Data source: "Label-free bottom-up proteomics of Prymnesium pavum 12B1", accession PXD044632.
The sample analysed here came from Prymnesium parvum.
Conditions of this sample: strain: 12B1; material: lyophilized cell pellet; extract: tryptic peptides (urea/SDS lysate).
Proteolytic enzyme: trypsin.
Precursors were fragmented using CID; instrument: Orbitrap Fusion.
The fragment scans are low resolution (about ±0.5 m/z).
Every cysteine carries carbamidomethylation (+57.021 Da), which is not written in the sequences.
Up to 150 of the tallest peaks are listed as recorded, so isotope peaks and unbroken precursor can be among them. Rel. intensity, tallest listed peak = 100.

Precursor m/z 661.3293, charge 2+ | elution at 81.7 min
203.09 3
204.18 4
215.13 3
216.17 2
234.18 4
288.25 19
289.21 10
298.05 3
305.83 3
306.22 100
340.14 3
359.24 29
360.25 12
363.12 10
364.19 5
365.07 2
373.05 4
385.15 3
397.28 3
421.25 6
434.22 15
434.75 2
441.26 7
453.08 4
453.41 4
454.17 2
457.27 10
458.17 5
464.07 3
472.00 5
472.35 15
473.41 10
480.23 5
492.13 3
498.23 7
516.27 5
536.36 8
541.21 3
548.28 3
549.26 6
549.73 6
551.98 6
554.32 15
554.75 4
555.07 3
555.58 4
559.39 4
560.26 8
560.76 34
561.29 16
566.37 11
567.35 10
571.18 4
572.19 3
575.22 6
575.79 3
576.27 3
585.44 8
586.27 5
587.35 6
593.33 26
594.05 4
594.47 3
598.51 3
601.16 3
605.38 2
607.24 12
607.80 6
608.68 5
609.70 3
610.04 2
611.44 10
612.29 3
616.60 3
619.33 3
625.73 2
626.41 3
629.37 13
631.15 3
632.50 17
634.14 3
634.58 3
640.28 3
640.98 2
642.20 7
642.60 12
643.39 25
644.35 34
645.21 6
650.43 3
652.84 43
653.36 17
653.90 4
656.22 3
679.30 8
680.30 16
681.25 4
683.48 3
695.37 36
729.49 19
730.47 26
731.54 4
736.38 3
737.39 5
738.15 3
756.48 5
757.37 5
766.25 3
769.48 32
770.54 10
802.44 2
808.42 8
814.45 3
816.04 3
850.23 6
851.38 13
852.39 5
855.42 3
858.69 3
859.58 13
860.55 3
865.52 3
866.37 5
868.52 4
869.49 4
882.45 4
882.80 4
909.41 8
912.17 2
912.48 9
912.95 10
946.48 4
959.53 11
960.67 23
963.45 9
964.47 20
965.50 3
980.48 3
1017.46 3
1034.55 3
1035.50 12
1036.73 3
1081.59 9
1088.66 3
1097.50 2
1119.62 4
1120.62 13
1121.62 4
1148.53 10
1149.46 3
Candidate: AMCTESGLLALR
Conf.: 0.99
Not ruled out: n/a
Modified residues: only the fixed ones
Formula: C54H96N16O18S2
Calculated mass: 1320.6530 Da
Precursor error: -6.8 ppm
Matched intensity: 18%
Source protein: AAA+ ATPase domain-containing protein (AB1Y20_010176, A0AB34K6P1)
Position in protein: 398-409
Residues the ladder does not order: A1-M2, T4-E5, L11-R12
Fragment assignments:
ion	m/z
b2	203.09
y2	288.25
y3	359.24
b3	363.12
y4	472.35
y10++	560.76
b5-H2O	575.22
y5	585.44
b5	593.33
y6	642.60
b6	680.30
b6 iso1	681.25
y7	729.49
y9	959.53
b9	963.45
b10	1034.55